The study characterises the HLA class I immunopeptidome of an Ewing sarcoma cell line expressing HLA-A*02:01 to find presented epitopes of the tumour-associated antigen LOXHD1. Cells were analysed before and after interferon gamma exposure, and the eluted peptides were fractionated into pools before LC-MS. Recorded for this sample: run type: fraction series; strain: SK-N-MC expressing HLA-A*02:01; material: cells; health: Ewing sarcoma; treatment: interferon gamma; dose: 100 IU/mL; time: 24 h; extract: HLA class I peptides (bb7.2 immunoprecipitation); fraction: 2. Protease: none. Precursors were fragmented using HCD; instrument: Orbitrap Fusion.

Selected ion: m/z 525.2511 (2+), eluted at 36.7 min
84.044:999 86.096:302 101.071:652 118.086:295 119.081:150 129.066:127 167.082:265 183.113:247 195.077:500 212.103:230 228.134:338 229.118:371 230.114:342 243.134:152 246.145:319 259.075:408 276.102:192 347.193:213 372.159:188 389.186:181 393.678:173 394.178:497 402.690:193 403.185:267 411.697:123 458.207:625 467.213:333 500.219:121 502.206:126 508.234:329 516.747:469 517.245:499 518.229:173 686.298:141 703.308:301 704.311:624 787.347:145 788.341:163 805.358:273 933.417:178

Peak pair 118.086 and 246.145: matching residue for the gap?
They sit 128.059 apart, and that matches glutamine (Q) (residue mass 128.059).

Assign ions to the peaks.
{"y1 +V": 118.09, "y2 +Q": 246.15, "y3 +T": 347.19, "b2 +QM[Oxidation]": 276.10, "b3 +L": 389.19, "b4 +E": 518.23, "b6 +GQ": 703.31, "y2-H2O": 228.13, "y2-NH3": 229.12, "b2-CH4SO": 212.10, "b2-NH3": 259.08, "b3-NH3": 372.16, "b4-H2O": 500.22, "a1": 101.07, "imm E-H2O": 84.04, "imm L/I": 86.10}

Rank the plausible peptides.
#1 QM[Oxidation]LEGQTQV (very high)

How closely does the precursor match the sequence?
The calculated m/z is 525.2502, so the error is +1.7 ppm.

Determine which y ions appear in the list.
y1, y2 and y3.

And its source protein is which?
Protein dpy-30 homolog (DPY30, Q9C005), residues 5 to 13.